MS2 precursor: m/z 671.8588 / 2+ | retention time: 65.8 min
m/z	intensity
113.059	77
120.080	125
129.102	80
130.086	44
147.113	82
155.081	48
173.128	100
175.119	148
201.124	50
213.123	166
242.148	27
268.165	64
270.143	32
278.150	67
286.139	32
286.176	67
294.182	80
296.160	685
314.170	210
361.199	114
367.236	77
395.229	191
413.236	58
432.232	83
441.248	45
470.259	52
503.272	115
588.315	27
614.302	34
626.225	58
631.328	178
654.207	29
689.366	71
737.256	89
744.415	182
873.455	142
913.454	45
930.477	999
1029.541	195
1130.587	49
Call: (+27.99)-LATVGELQAAWR (prob. 85%)
Modifications: formylation on the N-terminus | Chemical formula: C60H95N17O18 | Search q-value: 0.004 | Protein: Versican core protein (VCAN, P13611) | Residues: 277-288 | Observed mass: 1341.703 Da | Residues the ladder does not order: L1-A2
Interpreted peaks:
int TV-CO	173.128
y1+	175.119
int TV	201.124
b2+	213.123
int LQ	242.148
int VGE	286.139
a3+	286.176
b3-H2O+	296.160
b3+	314.170
y2+	361.199
b4-H2O+	395.229
b4+	413.236
y3+	432.232
b5+	470.259
y4+	503.272
y5-NH3+	614.302
y5+	631.328
y6+	744.415
y7+	873.455
y8-NH3+	913.454
y8+	930.477
y9+	1029.541
y10+	1130.587

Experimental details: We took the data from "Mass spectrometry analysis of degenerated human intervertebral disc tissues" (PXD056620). The biological source of the sample is Homo sapiens. The enzyme used for digestion was trypsin. MS2 spectra: HCD, acquired on Q Exactive HF.